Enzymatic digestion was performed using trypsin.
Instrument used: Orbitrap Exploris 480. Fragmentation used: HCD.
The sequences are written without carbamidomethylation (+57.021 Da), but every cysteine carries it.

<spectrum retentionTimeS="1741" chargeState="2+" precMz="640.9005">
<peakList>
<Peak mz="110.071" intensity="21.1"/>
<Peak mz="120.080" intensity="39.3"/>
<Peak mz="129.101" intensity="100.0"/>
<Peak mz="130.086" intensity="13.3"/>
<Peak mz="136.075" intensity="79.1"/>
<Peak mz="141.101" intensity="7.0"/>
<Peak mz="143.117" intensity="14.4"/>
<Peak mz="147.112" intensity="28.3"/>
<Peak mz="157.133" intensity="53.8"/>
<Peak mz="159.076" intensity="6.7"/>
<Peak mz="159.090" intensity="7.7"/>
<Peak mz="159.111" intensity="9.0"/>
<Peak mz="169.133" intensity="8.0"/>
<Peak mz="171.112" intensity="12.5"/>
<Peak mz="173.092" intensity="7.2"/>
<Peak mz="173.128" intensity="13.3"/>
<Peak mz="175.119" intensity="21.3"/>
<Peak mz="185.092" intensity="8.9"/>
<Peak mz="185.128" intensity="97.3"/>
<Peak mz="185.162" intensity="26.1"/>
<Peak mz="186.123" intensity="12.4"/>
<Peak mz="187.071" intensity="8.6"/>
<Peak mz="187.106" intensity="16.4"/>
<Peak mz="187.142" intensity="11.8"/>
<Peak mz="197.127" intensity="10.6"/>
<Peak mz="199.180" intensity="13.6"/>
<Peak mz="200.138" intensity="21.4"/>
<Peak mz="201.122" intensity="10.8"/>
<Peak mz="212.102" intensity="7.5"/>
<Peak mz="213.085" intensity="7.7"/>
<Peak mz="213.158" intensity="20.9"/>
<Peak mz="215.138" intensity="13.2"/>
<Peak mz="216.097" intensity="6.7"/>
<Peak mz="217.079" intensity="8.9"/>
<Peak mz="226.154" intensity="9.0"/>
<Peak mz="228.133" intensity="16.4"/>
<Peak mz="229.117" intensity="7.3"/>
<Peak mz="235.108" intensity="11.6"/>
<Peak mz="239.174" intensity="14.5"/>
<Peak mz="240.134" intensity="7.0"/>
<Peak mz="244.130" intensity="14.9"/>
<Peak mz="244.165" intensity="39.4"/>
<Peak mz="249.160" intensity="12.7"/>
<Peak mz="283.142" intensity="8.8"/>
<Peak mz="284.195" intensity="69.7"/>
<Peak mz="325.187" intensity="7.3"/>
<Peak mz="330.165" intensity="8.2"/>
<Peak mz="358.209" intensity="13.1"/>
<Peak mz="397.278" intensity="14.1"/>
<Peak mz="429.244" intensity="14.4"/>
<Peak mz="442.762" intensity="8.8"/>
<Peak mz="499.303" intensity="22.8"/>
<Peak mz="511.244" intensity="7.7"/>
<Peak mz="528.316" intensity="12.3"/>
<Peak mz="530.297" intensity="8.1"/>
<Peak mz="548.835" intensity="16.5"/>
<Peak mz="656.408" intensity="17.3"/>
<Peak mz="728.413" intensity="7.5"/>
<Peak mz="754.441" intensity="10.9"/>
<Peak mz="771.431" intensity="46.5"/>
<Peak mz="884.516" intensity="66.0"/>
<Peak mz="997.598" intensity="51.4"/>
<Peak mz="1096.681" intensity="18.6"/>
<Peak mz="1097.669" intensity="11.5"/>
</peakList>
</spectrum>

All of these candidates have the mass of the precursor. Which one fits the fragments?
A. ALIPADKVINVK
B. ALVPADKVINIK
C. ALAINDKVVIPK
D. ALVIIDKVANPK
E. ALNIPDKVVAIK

D

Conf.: high, 99%
Identified fragments:
y1-H2O 129.10
y1-NH3 130.09
int. VA-CO 143.12
y1 147.11
a2 157.13
int. VA 171.11
b2 185.13
int. LV-CO 185.16
int. ID-CO 201.12
int. NP 212.10
int. LV 213.16
y2-H2O 226.15
int. ID 229.12
int. DK 244.13
y2 244.17
b3 284.20
y3 358.21
b4 397.28
y4 429.24
y8++ 442.76
y9++ 499.30
y5 528.32
y10++ 548.84
y6 656.41
y7 771.43
y8 884.52
y9 997.60